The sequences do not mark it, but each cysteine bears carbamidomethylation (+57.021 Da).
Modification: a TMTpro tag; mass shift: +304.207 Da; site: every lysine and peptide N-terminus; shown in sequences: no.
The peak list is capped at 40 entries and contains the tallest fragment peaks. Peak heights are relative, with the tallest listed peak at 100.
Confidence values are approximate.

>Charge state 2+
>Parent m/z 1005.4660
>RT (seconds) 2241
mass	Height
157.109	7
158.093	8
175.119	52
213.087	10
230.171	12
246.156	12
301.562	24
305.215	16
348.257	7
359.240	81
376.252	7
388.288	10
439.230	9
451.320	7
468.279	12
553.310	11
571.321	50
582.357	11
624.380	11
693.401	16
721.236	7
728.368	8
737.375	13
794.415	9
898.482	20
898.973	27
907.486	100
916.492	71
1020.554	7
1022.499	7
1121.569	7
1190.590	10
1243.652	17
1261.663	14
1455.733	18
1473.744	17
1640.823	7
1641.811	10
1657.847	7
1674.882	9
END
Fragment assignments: y1-H2O at 157.109, y1-NH3 at 158.093, y1 at 175.119, y2 at 246.156, tag ion at 305.215, y3 at 359.240, b1 at 468.279, y5-H2O at 553.310, y5 at 571.321, b2 at 624.380, b3-H3PO4 at 693.401, y8-H3PO4 at 794.415, b7-H3PO4 at 1020.554, y11-H3PO4 at 1022.499, y12-H3PO4 at 1121.569
Ranking:
  YRS(+79.97)VNGGPGS(+79.97)PDLAR (prob. 99%)
Intensity explained: 40%
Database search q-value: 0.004
Protein's organism: Mus musculus
Neutral mass: 2008.917 Da

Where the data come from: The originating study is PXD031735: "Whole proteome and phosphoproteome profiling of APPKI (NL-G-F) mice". The analysed material came from Mus musculus. Recorded for this sample: material: brain. Proteins were subjected to digestion with trypsin. Instrument = Q Exactive HF; fragmentation = HCD.